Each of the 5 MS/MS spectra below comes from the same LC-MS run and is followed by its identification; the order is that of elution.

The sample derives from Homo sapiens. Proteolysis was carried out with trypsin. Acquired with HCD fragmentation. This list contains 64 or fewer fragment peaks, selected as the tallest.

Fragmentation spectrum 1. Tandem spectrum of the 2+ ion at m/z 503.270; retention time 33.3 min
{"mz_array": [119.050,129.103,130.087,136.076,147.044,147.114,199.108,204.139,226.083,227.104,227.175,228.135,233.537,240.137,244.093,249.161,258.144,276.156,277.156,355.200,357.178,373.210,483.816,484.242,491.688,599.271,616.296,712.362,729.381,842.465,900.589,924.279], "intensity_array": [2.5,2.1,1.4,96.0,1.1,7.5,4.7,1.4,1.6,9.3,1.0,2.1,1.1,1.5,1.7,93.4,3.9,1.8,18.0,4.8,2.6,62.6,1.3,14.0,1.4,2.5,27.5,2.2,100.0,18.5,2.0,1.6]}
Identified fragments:
y_1-H2O+: 129.10
y_1-NH3+: 130.09
Imm-Y: 136.08
y_1+: 147.11
int(EP-CO): 199.11
int(NE-H2O): 226.08
int(EP): 227.10
int(II): 227.18
int(IN): 228.14
int(NE): 244.09
a_2+: 249.16
y_2-H2O+: 258.14
y_2+: 276.16
b_2+: 277.16
y_3-H2O+: 355.20
int(INE): 357.18
y_3+: 373.21
y_4-H2O+: 484.24
y_5-NH3+: 599.27
y_5+: 616.30
b_6-H2O+: 712.36
y_6+: 729.38
y_7+: 842.47
Proposed sequence: YIINEPEK
Estimated probability: 99%
Not ruled out: none
Organism: Homo sapiens | Neutral mass: 1004.525 Da

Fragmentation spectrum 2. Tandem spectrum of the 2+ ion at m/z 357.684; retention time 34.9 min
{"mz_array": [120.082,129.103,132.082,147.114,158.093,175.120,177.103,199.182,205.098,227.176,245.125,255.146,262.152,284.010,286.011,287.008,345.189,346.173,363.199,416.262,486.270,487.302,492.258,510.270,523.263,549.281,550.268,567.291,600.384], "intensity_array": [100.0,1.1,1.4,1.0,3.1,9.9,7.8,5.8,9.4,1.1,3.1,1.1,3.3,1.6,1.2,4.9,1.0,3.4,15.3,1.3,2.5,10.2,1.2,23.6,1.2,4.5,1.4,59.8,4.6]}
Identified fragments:
Imm-F: 120.08
y_1-NH3+: 158.09
y_1+: 175.12
a_2+: 177.10
b_2+: 205.10
y_2-NH3+: 245.13
y_2+: 262.15
y_3-H2O+: 345.19
y_3-NH3+: 346.17
y_3+: 363.20
y_4-H2O+: 492.26
y_4+: 510.27
y_5-H2O+: 549.28
y_5-NH3+: 550.27
y_5+: 567.29
Proposed sequence: FGFTSR
Estimated probability: 99%
Not ruled out: none
Organism: Homo sapiens | Neutral mass: 713.353 Da

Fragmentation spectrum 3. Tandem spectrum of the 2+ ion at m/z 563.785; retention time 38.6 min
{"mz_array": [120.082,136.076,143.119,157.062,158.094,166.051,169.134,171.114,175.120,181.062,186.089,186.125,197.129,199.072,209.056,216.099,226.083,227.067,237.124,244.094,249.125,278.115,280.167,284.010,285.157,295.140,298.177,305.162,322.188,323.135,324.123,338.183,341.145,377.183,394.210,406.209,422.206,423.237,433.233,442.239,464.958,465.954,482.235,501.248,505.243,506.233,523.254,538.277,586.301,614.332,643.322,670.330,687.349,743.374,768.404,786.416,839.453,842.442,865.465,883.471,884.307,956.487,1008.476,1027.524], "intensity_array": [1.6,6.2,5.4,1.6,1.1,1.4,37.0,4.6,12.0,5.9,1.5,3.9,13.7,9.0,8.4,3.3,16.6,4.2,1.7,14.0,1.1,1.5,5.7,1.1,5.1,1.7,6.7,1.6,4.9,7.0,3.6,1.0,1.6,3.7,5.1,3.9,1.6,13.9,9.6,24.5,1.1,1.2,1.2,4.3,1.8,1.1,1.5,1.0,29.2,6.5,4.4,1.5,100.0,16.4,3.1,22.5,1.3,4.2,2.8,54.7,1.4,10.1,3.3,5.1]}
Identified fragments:
Imm-F: 120.08
Imm-Y: 136.08
y_1-NH3+: 158.09
int(PV-CO): 169.13
y_1+: 175.12
int(PV): 197.13
a_2+: 216.10
b_2-H2O+: 226.08
b_2-NH3+: 227.07
b_2+: 244.09
int(TF): 249.13
int(PVT-H2O): 280.17
int(PVT): 298.18
y_2-NH3+: 305.16
y_2+: 322.19
b_3-H2O+: 323.14
b_3-NH3+: 324.12
b_3+: 341.15
y_3-NH3+: 406.21
b_4-H2O+: 422.21
y_3+: 423.24
y_7-H2O++: 433.23
y_7++: 442.24
b_5-H2O+: 523.25
y_4+: 586.30
y_5+: 687.35
y_6-H2O+: 768.40
y_6+: 786.42
y_7-H2O+: 865.47
y_7+: 883.47
Proposed sequence: ENPVTYTFR
Estimated probability: 99%
Not ruled out: none
Organism: Homo sapiens | Neutral mass: 1125.555 Da

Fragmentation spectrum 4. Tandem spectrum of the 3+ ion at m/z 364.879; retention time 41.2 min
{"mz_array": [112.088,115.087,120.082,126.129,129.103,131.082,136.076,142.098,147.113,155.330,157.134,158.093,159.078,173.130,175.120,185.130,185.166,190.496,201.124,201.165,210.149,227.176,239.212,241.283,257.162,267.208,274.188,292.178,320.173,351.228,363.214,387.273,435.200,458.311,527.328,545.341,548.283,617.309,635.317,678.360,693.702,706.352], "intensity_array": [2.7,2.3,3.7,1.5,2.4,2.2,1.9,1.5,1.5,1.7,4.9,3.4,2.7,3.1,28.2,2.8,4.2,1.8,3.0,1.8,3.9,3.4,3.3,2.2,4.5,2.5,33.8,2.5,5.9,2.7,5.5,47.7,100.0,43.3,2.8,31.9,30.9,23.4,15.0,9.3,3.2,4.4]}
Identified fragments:
Imm-R-NH3: 112.09
int(SA-CO): 131.08
Imm-Y: 136.08
int(AL-CO): 157.13
y_1-NH3+: 158.09
int(SA): 159.08
int(LS-CO): 173.13
y_1+: 175.12
int(AL): 185.13
int(LS): 201.12
y_2-NH3+: 257.16
y_2+: 274.19
a_2+: 292.18
b_2+: 320.17
y_3+: 387.27
b_3+: 435.20
y_4+: 458.31
y_5-H2O+: 527.33
y_5+: 545.34
b_4+: 548.28
b_5-H2O+: 617.31
b_5+: 635.32
a_6+: 678.36
b_6+: 706.35
Proposed sequence: RYDLSALVR
Estimated probability: 99%
Not ruled out: none
Organism: Homo sapiens | Neutral mass: 1091.615 Da

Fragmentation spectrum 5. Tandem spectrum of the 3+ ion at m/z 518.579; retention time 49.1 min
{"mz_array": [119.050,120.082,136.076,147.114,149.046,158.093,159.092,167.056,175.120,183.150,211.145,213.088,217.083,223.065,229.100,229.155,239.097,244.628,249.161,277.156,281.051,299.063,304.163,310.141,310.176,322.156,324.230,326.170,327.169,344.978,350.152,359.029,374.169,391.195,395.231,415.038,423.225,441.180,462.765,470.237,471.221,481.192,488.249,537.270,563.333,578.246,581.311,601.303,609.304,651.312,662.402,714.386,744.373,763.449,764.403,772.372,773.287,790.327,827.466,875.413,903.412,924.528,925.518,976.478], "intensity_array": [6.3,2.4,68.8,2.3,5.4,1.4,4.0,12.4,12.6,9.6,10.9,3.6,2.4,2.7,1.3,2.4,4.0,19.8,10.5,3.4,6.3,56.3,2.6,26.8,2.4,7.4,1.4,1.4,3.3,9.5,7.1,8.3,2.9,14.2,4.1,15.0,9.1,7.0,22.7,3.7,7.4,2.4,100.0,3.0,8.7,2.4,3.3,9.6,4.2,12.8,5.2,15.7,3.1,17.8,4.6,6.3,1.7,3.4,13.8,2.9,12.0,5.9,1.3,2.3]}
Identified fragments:
Imm-Y: 136.08
y_1-NH3+: 158.09
Imm-W: 159.09
y_1+: 175.12
int(PD): 213.09
int(SE): 217.08
int(MP): 229.10
y_4++: 244.63
int(LY-CO): 249.16
int(LY): 277.16
y_2+: 304.16
int(PPD): 310.14
a_2+: 322.16
int(PDL): 326.17
b_2+: 350.15
y_3-NH3+: 374.17
y_3+: 391.20
int(PPDL): 423.23
int(MPPD): 441.18
y_4-H2O+: 470.24
y_4-NH3+: 471.22
b_3+: 481.19
y_4+: 488.25
y_9++: 537.27
b_4+: 578.25
y_5+: 651.31
y_6+: 764.40
b_6+: 790.33
a_7+: 875.41
b_7+: 903.41
y_8+: 976.48
Proposed sequence: WYMPPDLYPSER
Estimated probability: 99%
Not ruled out: none
Organism: Homo sapiens | Neutral mass: 1552.715 Da